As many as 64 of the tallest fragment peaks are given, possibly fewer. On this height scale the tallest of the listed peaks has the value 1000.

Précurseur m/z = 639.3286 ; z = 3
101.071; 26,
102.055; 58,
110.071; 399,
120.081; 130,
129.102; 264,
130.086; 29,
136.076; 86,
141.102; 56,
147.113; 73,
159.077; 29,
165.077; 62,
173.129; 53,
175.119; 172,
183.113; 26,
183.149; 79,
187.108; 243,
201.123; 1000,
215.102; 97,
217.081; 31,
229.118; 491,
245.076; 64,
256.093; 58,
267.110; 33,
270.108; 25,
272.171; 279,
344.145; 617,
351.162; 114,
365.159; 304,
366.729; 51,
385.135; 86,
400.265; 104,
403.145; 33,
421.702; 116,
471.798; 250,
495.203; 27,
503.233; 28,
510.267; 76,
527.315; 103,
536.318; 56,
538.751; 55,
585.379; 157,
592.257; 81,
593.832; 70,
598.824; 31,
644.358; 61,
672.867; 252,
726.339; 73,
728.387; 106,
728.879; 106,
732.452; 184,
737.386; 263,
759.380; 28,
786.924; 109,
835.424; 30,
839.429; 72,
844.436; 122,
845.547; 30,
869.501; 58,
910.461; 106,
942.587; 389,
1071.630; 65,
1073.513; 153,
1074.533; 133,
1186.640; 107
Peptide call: DLDVEGTDEPIFGKKPR (0.99)
Modified residues: none
Elemental formula: C84H134N22O29
Theoretical neutral mass: 1914.9687 Da
Mass error: -2.5 ppm
Intensity explained: 66%
Cleavages seen: 13 of 16
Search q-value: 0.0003
Residues whose order the peaks leave open: D1-L2, P10-I11, G13-K14
Peak assignments: a2+ (201.123); b3+ (344.145); b2+ (229.118); y8+ (942.587); y2+ (272.171); y13++ (737.386); y12++ (672.867); y8++ (471.798); internal-DV-CO (187.108); y6+ (732.452); y1+ (175.119); y5+ (585.379); immonium F (120.081); y15++ (844.436); y14++ (786.924); y13-NH3++ (728.879); y13-H2O++ (728.387); y3+ (400.265); y9-H2O++ (527.315); internal-DV (215.102); y10++ (593.832); y9+ (1071.630); internal-DE (245.076); y11++ (644.358); immonium E (102.055); y9++ (536.318); y6++ (366.729); internal-EGTD (403.145); internal-TD (217.081); y15-H2O++ (835.424); internal-GT (159.077)

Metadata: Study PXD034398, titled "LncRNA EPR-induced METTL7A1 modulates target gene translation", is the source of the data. The origin of the sample is Mus musculus. Protein digestion was performed with trypsin. Acquisition was done on Q Exactive.